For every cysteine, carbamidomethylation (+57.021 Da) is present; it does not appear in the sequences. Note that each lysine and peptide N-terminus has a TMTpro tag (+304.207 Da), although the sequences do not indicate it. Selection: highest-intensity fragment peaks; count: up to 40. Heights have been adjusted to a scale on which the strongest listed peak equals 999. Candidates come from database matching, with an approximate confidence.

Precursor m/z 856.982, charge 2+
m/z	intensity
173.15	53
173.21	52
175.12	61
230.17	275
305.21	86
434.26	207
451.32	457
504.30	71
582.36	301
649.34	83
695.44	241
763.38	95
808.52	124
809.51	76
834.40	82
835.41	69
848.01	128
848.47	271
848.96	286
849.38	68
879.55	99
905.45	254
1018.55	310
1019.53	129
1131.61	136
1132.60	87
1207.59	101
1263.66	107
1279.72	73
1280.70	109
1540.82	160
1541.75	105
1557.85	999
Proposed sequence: ETNNAAIIMK [strong]
Mods: only the fixed ones; Backbone bonds with an ion: 8 of 9; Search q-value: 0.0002; Precursor neutral mass: 1711.949 Da; Order not fixed by the main ion series: T2-N3
Matched peaks: y1+ 451.32 | y2+ 582.36 | y3+ 695.44 | y4+ 808.52 | y5+ 879.55 | y9+ 1279.72 | b1+ 434.26 | b3+ 649.34 | b4+ 763.38 | b6+ 905.45 | b7+ 1018.55 | b8+ 1131.61 | parent-NH3++ 848.47 | intact tag 305.21

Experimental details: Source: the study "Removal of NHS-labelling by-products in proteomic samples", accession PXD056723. Species in the dataset: Homo sapiens and Bos taurus. Proteolytic enzyme: trypsin. The instrument in this experiment was Orbitrap Ascend; ions were fragmented by HCD.